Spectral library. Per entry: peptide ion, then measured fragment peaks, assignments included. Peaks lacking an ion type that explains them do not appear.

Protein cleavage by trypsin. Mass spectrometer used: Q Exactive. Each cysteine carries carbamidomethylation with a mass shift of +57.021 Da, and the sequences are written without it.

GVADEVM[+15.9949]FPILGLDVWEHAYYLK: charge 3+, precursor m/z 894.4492
- 157.098 78 <b2>
- 228.135 13 <b3>
- 260.197 15 <y2>
- 284.198 42 <internal ILG>
- 316.115 40 <internal ADE>
- 324.228 27 <internal PIL>
- 343.163 13 <b4>
- 358.216 22 <internal FPI>
- 423.262 14 <y3>
- 609.362 12 <internal PILGLD>
- 657.370 18 <y5>
- 794.419 31 <y6>
- 908.984 51 <y15(2+)>
- 909.489 100 <y15(2+) M+1>
- 923.469 16 <y7>
- 982.525 30 <y16(2+)>
- 1109.542 37 <y8>
- 1323.647 29 <y10>
- 1324.642 35 <y10 M+1>
- 1493.755 76 <y12>
- 1606.827 50 <y13>
- 1816.968 42 <y15>
Posterior probability: 99%

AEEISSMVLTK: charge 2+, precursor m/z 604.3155
- 84.045 7 <imm E-H2O>
- 84.081 3 <imm K-NH3>
- 86.097 28 <imm L/I>
- 102.055 28 <imm E>
- 104.053 3 <imm M>
- 129.102 8 <y1-H2O>
- 130.086 2 <y1-NH3>
- 147.112 10 <y1>
- 173.092 71 <a2>
- 197.129 11 <internal LT-H2O>
- 201.087 100 <b2>
- 215.139 17 <internal LT>
- 241.081 2 <internal EE-H2O>
- 243.134 4 <internal EI>
- 248.160 16 <y2>
- 259.092 3 <internal EE>
- 306.110 3 <internal SSM>
- 318.149 3 <internal SMV>
- 330.129 43 <b3>
- 361.244 16 <y3>
- 405.180 7 <internal SSMV>
- 460.312 7 <y4>
- 591.355 6 <y5>
- 678.387 12 <y6>
- 765.416 52 <y7>
- 878.504 22 <y8>
- 989.533 3 <y9-H2O>
- 1007.547 27 <y9>
Posterior probability: 99%

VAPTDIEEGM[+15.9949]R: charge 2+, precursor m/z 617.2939
- 171.113 84 <b2>
- 175.119 40 <y1>
- 199.108 64 <internal PT>
- 296.124 17 <internal PTD-H2O>
- 314.136 89 <internal PTD>
- 315.180 12 <y3-CH4SO>
- 379.177 38 <y3>
- 444.222 14 <y4-CH4SO>
- 500.243 12 <y9-CH4SO(2+)>
- 508.222 38 <y4>
- 532.239 78 <y9(2+)>
- 573.264 40 <y5-CH4SO>
- 637.261 82 <y5>
- 750.345 22 <y6>
- 801.377 73 <y7-CH4SO>
- 865.372 100 <y7>
- 902.421 85 <y8-CH4SO>
- 966.421 91 <y8>
- 999.473 18 <y9-CH4SO>
- 1063.469 34 <y9>
Posterior probability: 99%

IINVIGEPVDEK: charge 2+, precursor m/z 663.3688
- 129.102 7 <y1-H2O>
- 130.087 2 <y1-NH3>
- 147.113 7 <y1>
- 169.134 8 <internal PV-CO>
- 185.165 2 <internal VI-CO>
- 186.124 44 <internal NV-CO>
- 197.128 3 <internal PV>
- 199.180 100 <a2>
- 213.159 3 <internal VI>
- 214.118 31 <internal NV>
- 227.175 44 <b2>
- 228.135 16 <internal IN>
- 258.145 9 <y2-H2O>
- 276.155 14 <y2>
- 300.155 3 <internal IGE>
- 312.155 10 <internal PVD>
- 327.202 25 <internal INV>
- 341.218 86 <b3>
- 391.183 14 <y3>
- 412.292 24 <a4>
- 440.288 38 <b4>
- 441.198 4 <internal EPVD>
- 553.371 3 <b5>
- 569.293 7 <y5-H2O>
- 587.304 59 <y5>
- 716.349 7 <y6>
- 773.368 67 <y7>
- 886.451 65 <y8>
- 1099.564 32 <y10>
- 1100.565 33 <y10 M+1>
Posterior probability: 99%